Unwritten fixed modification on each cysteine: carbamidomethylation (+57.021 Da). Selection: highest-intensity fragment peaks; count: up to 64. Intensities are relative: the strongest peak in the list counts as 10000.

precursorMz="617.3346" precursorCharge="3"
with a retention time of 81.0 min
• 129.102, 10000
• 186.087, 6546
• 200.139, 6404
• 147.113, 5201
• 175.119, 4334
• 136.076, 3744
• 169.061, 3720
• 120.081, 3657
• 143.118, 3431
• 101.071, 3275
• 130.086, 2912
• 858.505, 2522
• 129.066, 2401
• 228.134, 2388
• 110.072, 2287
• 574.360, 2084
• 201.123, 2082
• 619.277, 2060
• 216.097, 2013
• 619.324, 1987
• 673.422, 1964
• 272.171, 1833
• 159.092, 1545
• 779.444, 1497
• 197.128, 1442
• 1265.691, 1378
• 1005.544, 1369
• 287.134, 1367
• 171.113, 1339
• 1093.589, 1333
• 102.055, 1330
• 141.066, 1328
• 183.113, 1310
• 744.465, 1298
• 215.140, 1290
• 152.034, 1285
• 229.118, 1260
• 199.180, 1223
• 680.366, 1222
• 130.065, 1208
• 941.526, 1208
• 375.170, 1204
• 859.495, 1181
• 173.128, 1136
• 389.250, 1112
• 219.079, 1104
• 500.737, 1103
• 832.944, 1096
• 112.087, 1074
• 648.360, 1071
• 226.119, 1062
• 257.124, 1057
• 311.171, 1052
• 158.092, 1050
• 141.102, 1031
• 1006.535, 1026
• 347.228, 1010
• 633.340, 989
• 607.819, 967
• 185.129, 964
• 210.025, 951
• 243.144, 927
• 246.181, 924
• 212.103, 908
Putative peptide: GQASQITASNLVQNYKK
Certainty: good, 90%
Next best: none close
Modified residues: none; Precursor mass error: +6.8 ppm; Source protein: DNA replication complex GINS protein PSF3 (GINS3, Q9BRX5); Residues: 192-208; Neutral mass: 1848.982 Da; Order not fixed by the main ion series: G1-Q2, S4-I6, T7-A8, S9-L11, Q13-K16
Assignments:
immonium Q: 101.07
y(1)-H2O: 129.10
y(1)-NH3: 130.09
immonium Y: 136.08
y(1): 147.11
a(2): 158.09
b(2)-NH3: 169.06
b(2): 186.09
b(3): 257.12
internal QAS: 287.13
y(11)++: 633.34
y(5): 680.37
y(6): 779.44
y(15)++: 832.94
y(9): 1093.59
y(11): 1265.69

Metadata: The sample under study is from Homo sapiens. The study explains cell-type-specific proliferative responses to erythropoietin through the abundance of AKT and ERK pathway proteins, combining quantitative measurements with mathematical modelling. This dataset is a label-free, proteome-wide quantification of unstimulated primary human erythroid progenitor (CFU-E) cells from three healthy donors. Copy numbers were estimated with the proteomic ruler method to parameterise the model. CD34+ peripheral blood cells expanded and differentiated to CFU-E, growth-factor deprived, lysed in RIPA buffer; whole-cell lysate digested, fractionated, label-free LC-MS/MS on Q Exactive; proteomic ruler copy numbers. Sample conditions: strain: primary erythroid progenitor (CFU-E) cells; material: whole cell lysate; clinical group: healthy donor; treatment: unstimulated, growth factor deprived; method: label-free LC-MS/MS, Q Exactive. Digestion: trypsin. Fragment ions were generated by HCD.